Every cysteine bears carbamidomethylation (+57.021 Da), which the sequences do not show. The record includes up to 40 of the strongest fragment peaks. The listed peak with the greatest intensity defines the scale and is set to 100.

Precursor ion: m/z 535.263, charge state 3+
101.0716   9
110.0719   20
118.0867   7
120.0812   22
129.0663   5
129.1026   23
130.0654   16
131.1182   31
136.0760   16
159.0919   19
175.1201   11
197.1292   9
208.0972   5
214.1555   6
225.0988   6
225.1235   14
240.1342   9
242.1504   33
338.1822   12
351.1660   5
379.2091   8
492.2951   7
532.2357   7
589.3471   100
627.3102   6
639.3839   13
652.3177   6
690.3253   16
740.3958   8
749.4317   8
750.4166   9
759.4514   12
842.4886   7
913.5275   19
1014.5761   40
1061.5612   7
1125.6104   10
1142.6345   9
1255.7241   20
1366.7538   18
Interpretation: EKYEWQLSHLDGV, fairly high, 90%
Modified residues: none
Molecular formula: C73H106N18O23
Bond coverage: 3 of 12
Source protein: Trichohyalin-plectin-homology domain-containing protein (Tb11.01.2800, Q383H7)
Organism: Trypanosoma brucei
Precursor neutral mass: 1602.767 Da
Fragment matches: 101.0716: Imm-Q, 110.0719: Imm-H, 118.0867: y1, 136.0760: Imm-Y, 159.0919: Imm-W, 240.1342: b2-18, 532.2357: b4-18, 627.3102: y6, 740.3958: y7

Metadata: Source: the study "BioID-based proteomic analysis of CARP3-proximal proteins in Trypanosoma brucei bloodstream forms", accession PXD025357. Organism: Trypanosoma brucei. The sample: material: cells; time: bloodstream form. Protease used: trypsin. Instrument used: Q Exactive. The software merged each recognised isotope cluster into one peak at charge 1.